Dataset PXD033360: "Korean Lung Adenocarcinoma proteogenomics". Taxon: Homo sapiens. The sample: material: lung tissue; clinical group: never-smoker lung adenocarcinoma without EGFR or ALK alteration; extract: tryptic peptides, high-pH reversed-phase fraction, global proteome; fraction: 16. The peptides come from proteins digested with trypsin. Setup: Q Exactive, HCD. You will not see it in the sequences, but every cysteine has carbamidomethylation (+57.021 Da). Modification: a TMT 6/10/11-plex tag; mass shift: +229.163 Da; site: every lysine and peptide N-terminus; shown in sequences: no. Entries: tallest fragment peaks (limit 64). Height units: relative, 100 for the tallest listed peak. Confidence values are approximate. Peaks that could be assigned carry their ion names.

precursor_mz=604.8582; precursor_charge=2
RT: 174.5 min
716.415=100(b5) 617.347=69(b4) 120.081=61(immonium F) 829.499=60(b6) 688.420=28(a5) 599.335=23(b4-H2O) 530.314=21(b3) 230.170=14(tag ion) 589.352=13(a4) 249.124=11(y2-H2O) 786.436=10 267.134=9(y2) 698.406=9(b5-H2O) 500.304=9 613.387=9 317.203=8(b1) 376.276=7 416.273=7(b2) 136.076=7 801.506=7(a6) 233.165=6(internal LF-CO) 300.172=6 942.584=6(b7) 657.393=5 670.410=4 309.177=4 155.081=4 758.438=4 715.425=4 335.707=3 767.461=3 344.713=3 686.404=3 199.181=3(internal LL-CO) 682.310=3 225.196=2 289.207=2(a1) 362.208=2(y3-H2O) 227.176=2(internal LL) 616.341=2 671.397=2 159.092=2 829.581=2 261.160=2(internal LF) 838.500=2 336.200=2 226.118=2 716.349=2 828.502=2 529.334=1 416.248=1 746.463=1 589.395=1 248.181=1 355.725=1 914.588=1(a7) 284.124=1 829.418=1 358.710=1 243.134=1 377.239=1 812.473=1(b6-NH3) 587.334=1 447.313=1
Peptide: SVNSVLLFT
Certainty: 0.99
Elemental formula: C53[13C]4H94N11[15N]O16
Calculated mass: 1207.7015 Da
Precursor error: +0.3 ppm
Bonds covered: 7 of 8
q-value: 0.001
Taxon: Homo sapiens
Termini: one end was not made by the enzyme
Order not shown by the fragments: F8-T9